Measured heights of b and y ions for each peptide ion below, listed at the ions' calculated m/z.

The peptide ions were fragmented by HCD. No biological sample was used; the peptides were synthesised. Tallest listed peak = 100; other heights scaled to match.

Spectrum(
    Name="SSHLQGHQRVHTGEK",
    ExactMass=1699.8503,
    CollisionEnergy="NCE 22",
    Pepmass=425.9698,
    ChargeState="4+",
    msms={
    426.2217: (100, "y11+++"),
    463.9164: (3, "y12+++"),
    477.7594: (2, "y8++"),
    509.6027: (8, "y13+++"),
    518.9222: (3, "b14+++")
}
)

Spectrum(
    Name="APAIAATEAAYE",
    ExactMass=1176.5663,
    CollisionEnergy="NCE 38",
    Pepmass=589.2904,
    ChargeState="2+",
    msms={
    148.0604: (100, "y1"),
    169.0972: (43, "b2"),
    240.1343: (28, "b3"),
    311.1237: (64, "y2"),
    353.2183: (33, "b4"),
    424.2554: (34, "b5"),
    495.2926: (19, "b6"),
    596.3402: (7, "b7"),
    725.3828: (31, "b8"),
    796.4199: (18, "b9"),
    867.4570: (4, "b10")
}
)

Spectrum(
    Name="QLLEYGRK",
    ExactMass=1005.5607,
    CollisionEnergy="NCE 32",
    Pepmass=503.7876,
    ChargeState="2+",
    msms={
    147.1128: (8, "y1"),
    242.1499: (22, "b2"),
    262.1530: (3, "y4++"),
    303.2139: (2, "y2"),
    326.6743: (4, "y5++"),
    355.2340: (8, "b3"),
    360.2354: (27, "y3"),
    383.2163: (18, "y6++"),
    430.7349: (41, "b7++"),
    439.7584: (5, "y7++"),
    484.2766: (1, "b4"),
    523.2987: (79, "y4"),
    652.3413: (73, "y5"),
    765.4254: (100, "y6"),
    860.4625: (2, "b7"),
    878.5094: (9, "y7")
}
)

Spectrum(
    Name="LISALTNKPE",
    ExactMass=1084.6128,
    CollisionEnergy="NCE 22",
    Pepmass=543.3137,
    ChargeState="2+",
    msms={
    148.0604: (17, "y1"),
    227.1754: (50, "b2"),
    245.1132: (23, "y2"),
    314.2074: (10, "b3"),
    385.2445: (13, "b4"),
    430.2296: (13, "y8++"),
    469.7871: (20, "b9++"),
    486.7717: (3, "y9++"),
    487.2511: (10, "y4"),
    498.3286: (10, "b5"),
    588.2988: (30, "y5"),
    701.3828: (20, "y6"),
    772.4199: (10, "y7"),
    841.5142: (7, "b8"),
    859.4520: (100, "y8"),
    938.5670: (3, "b9")
}
)

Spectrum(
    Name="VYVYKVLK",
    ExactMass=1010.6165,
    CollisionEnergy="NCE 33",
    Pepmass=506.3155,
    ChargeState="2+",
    msms={
    147.1128: (16, "y1"),
    260.1969: (12, "y2"),
    263.1390: (67, "b2"),
    325.7154: (2, "y5++"),
    359.2653: (20, "y3"),
    362.2074: (6, "b3"),
    375.2496: (7, "y6++"),
    456.7813: (22, "y7++"),
    487.3603: (19, "y4"),
    650.4236: (64, "y5"),
    653.3657: (15, "b5"),
    749.4920: (100, "y6"),
    752.4341: (5, "b6"),
    865.5182: (2, "b7"),
    912.5553: (44, "y7")
}
)

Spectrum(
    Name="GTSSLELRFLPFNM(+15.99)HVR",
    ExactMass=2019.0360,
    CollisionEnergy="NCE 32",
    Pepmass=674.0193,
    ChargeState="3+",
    msms={
    159.0764: (55, "b2"),
    175.1190: (31, "y1"),
    274.1874: (10, "y2"),
    336.6660: (3, "y5++"),
    410.2001: (4, "y6++"),
    411.2463: (15, "y3"),
    422.7298: (10, "b8++"),
    458.7265: (76, "y7++"),
    496.2640: (11, "b9++"),
    558.2817: (10, "y4"),
    601.3324: (4, "b11++"),
    666.8533: (10, "y10++"),
    672.3246: (32, "y5"),
    674.8666: (45, "b12++"),
    723.3954: (35, "y11++"),
    787.9166: (59, "y12++"),
    819.3930: (23, "y6"),
    844.4523: (56, "b8"),
    887.9747: (48, "y14++"),
    916.4458: (100, "y7"),
    923.4694: (17, "b16++"),
    931.4907: (73, "y15++"),
    991.5208: (39, "b9"),
    1104.6047: (31, "b10")
}
)

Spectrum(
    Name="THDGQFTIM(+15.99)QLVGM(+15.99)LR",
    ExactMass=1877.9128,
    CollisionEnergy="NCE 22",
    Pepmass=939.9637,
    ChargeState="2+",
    msms={
    175.1190: (36, "y1"),
    239.1139: (100, "b2"),
    288.2030: (18, "y2"),
    354.1408: (55, "b3"),
    411.1623: (9, "b4"),
    492.2599: (91, "y4"),
    539.2208: (45, "b5"),
    591.3283: (36, "y5"),
    686.2892: (64, "b6"),
    704.4124: (18, "y6"),
    787.3369: (27, "b7"),
    820.9104: (27, "y14++"),
    832.4709: (18, "y7"),
    889.4398: (36, "y15++"),
    900.4210: (45, "b8"),
    979.5063: (64, "y8"),
    1047.4564: (18, "b9"),
    1092.5905: (18, "y9"),
    1175.5150: (18, "b10"),
    1193.6381: (55, "y10"),
    1288.5990: (27, "b11"),
    1340.7065: (45, "y11"),
    1387.6675: (73, "b12"),
    1525.7865: (45, "y13"),
    1591.7244: (9, "b14"),
    1640.8135: (64, "y14"),
    1704.8083: (18, "b15")
}
)